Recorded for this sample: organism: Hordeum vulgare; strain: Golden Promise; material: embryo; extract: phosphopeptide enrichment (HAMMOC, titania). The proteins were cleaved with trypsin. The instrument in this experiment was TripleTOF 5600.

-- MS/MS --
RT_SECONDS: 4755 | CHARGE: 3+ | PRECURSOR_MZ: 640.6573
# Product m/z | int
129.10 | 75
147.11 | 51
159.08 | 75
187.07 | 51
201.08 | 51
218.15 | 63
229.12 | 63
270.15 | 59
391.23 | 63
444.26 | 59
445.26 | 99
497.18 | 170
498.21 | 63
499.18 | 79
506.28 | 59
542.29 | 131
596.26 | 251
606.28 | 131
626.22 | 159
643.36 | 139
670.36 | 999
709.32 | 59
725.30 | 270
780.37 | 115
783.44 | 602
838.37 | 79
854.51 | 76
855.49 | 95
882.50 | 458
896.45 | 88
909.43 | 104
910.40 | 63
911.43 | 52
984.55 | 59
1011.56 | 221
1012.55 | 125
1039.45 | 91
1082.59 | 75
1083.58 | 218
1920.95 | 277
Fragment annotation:
147.11 y1
218.15 y2
626.22 y3
725.30 y4
838.37 y5
909.43 y6
444.26 b4
670.36 b6
783.44 b7
882.50 b8
1011.56 b9
506.28 b9++
1082.59 b10
129.10 y1-H2O
854.51 a8
229.12 int. VE
What it could be: {"SSLRPEIVEALVC(gsh)AK": "fairly high, 90%"}
Calculated mass: 1918.9492 Da
Explained intensity: 57%
Cleavages seen: 10 of 14
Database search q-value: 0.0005
Measured neutral mass: 1918.950 Da